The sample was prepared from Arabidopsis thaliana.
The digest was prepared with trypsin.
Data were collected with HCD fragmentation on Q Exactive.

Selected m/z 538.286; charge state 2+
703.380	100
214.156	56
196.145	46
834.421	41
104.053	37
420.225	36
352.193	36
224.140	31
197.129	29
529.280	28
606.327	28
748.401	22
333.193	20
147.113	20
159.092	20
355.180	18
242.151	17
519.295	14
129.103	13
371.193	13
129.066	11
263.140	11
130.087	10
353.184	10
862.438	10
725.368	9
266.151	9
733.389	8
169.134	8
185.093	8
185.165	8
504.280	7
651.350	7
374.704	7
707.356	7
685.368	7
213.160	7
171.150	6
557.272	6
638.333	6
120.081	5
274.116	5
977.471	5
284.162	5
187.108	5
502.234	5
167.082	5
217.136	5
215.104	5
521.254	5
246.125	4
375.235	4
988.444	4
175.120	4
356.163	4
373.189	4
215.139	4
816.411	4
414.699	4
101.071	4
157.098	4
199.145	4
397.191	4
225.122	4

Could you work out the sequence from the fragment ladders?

Neutral mass 1074.557 Da (precursor m/z 538.286, 2+).

y series, read from the C-terminus, starting from water plus a proton (19.018):
y1 147.113: +128.095 = K
y2 333.193: +186.080 = W
y3 420.225: +87.032 = S
y4 519.295: +99.070 = V
y5 606.327: +87.032 = S
y6 703.380: +97.053 = P
y7 834.421: +131.041 = M
From the end of the y ladder to the whole peptide (MH+): 241.14 = a gap, perhaps L/I + Q

b series from the N-terminal end, starting value H+ (1.007):
b2 242.151: +241.144 = a gap, perhaps L/I + Q
b3 373.189: +131.038 = M
b5 557.272: +184.083 = a gap, perhaps P + S

Combined: [gap 241.144]MPSVSWK. These steps give only the mass of each gap.

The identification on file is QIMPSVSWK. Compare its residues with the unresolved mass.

- QI: calculated 241.143, observed 241.144
Its calculated mass is 1074.553 Da, and the precursor gives 1074.557.

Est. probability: 0.99
Peak labels:
  147.11 y1
  333.19 y2
  420.23 y3
  519.30 y4
  606.33 y5
  703.38 y6
  352.19 y6++
  834.42 y7
  242.15 b2
  373.19 b3
  557.27 b5
  129.10 y1-H2O
  130.09 y1-NH3
  685.37 y6-H2O
  816.41 y7-H2O
  224.14 b2-H2O
  225.12 b2-NH3
  355.18 b3-H2O
  356.16 b3-NH3
  638.33 b6-H2O
  725.37 b7-H2O
  101.07 a1
  214.16 a2
  529.28 precursor-H2O++
  157.10 internal PS-CO
  167.08 internal PS-H2O
  185.09 internal PS
  187.11 internal SV
  266.15 internal PSV-H2O
  284.16 internal PSV
  371.19 internal PSVS
  104.05 immonium M
  159.09 immonium W